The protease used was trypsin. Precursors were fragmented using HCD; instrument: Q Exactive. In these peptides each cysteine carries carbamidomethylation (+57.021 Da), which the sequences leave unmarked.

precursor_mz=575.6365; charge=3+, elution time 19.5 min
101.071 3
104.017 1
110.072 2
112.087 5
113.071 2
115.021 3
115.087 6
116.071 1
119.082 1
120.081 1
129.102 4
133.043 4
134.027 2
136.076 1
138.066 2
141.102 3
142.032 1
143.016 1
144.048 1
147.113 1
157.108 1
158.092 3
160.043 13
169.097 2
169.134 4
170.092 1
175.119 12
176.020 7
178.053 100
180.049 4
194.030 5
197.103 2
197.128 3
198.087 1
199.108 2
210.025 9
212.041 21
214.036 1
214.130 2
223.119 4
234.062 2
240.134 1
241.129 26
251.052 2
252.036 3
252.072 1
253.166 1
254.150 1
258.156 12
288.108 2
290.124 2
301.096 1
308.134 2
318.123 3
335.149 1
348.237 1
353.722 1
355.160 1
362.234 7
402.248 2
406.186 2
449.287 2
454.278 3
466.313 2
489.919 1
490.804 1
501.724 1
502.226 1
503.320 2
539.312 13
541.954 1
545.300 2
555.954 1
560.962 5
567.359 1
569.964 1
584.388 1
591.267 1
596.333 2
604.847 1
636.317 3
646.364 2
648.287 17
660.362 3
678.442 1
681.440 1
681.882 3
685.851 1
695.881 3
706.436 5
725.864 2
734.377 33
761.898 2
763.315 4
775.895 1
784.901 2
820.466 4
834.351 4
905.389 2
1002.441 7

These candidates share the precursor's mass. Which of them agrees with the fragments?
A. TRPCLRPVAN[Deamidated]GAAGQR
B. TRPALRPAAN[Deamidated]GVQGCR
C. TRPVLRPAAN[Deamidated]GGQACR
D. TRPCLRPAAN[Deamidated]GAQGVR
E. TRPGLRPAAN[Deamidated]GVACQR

TRPVLRPAAN[Deamidated]GGQACR, choice C.

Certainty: firm
What each peak is: y(1) +R 175.119 | y(2) +C 335.149 | y(3) +A 406.186 | y(5) +GQ 591.267 | y(6) +G 648.287 | y(7) +N[Deamidated] 763.315 | y(8) +A 834.351 | y(9) +A 905.389 | y(10) +P 1002.441 | y(10)^2+ 501.724 | y(12)^2+ +LR 636.317 | y(13)^2+ +V 685.851 | y(14)^2+ +P 734.377 | y(14)^3+ 489.919 | y(15)^3+ +R 541.954 | b(2) +TR 258.156 | b(4) +PV 454.278 | b(5) +L 567.359 | b(6)^2+ +R 362.234 | b(10)^2+ 539.312 | b(12)^2+ +GG 596.333 | b(13)^2+ +Q 660.362 | b(14)^2+ +A 695.881 | b(15)^2+ +C 775.895 | y(1)-H2O 157.108 | y(1)-NH3 158.092 | y(2)-NH3 318.123 | y(14)-NH3^2+ 725.864 | b(2)-NH3 241.129 | b(6)-NH3 706.436 | b(6)-NH3^2+ 353.722 | b(7)-NH3^2+ 402.248 | precursor-NH3^3+ 569.964 | int(PAA) 240.134 | int(PAAN[Deamidated]) 355.160 | int(RPVL) 466.313 | imm. Q 101.071 | imm. R-NH3 112.087 | imm. C(cam) 133.043 | y(10)^2+ isotope 502.226